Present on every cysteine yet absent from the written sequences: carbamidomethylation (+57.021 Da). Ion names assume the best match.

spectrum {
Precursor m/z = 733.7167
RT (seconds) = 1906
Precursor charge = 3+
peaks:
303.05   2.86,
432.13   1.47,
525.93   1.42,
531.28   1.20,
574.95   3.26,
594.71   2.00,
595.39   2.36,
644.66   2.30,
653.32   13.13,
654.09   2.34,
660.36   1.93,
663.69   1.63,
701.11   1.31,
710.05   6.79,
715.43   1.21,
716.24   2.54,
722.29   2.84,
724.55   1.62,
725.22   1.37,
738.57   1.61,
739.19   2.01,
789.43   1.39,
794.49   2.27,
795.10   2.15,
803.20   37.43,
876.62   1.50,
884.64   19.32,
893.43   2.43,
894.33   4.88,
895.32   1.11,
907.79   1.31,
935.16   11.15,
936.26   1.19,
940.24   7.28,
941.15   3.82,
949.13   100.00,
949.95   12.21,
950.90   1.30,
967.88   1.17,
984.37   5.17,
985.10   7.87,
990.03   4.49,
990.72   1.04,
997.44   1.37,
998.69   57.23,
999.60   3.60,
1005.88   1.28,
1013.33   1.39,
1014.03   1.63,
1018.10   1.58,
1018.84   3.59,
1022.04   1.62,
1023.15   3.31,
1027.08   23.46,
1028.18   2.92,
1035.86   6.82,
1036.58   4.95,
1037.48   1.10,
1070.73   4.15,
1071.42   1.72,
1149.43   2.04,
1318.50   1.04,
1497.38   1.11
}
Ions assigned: {"303.05": "y3 +VGK", "894.33": "y8", "653.32": "b10(2+)", "710.05": "b11(2+) +L", "803.20": "b13(2+) +GE", "884.64": "b14(2+) +Y", "949.13": "b15(2+) +E", "998.69": "b16(2+) +V", "1027.08": "b17(2+) +G", "895.32": "y8+i"}
Interpretation: RFIREFNNVELGEYEVGK [99%]
PTMs: none
Chemical formula: C99H151N27O30
Calculated monoisotopic mass: 2198.1120 Da
Error: +7.4 ppm
Intensity explained: 64%
Bonds covered: 7 of 17
Protein match: Large ribosomal subunit protein uL3 (rplC, A0A2T5IPA3)
Observed mass: 2198.128 Da
Order not shown by the fragments: R1-E10, G12-E13

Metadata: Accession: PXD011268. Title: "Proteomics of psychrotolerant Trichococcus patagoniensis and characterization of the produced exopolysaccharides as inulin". Sample from Trichococcus patagoniensis. Experimental condition: strain: DSM 18806T; material: cells; treatment: growth at 0 °C; extract: French press lysate, in-gel tryptic digest; fraction: gel slice d. Digestion of the proteins employed trypsin. Fragmentation: CID; instrument: LTQ Orbitrap. MS2 resolution: low (0.5 m/z tolerance).